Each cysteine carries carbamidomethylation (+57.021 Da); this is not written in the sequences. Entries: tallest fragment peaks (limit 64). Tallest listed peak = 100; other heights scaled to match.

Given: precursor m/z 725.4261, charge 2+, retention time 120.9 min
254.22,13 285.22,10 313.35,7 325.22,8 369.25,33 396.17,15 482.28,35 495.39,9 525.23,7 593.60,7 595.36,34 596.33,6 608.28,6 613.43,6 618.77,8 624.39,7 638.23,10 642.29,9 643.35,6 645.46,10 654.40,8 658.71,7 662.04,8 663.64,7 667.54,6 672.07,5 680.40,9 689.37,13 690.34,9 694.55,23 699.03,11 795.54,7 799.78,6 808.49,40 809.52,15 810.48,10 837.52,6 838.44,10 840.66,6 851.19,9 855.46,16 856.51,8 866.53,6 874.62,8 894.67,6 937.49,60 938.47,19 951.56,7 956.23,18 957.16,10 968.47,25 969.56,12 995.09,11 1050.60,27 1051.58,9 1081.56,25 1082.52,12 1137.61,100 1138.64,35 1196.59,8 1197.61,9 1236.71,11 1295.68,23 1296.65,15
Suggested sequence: AAAVSLENVLLDVK(+8.01)
ID confidence: secure, 99%
PTMs: a heavy SILAC label on K14; Molecular formula: C58[13C]6H112N14[15N]2O21; Monoisotopic mass: 1448.8330 Da; Bond coverage: 12 of 13; Residues the ladder does not order: none
Peaks accounted for: y2 254.22; y3 369.25; y4 482.28; y5 595.36; y6 694.55; y7 808.49; y8 937.49; y9 1050.60; y10 1137.61; y11 1236.71; y11(2+) 618.77; y12(2+) 654.40; b4 313.35; b7 642.29; b9 855.46; b10 968.47; b11 1081.56; b12 1196.59; b13 1295.68; y12-H2O(2+) 645.46; b6-H2O 495.39; b7-H2O 624.39; b9-H2O 837.52; b9-NH3 838.44; b10-NH3 951.56; a4 285.22; y5+i 596.33; y7+i 809.52; b9+i 856.51; y8+i 938.47; b10+i 969.56; y9+i 1051.58; b11+i 1082.52; y10+i 1138.64; b13+i 1296.65

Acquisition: The sample derives from Homo sapiens. The sample: strain: RPE-1; material: cell lysate; extract: GFP nanotrap immunoprecipitation; silac channels: GFP (light), GFP-SNX3 (medium), GFP-SNX12 (heavy). Peptides were generated by digestion with trypsin. Instrument used: LTQ Orbitrap Velos. Fragmentation used: CID. Low-resolution MS/MS; allow 0.5 m/z on fragment masses.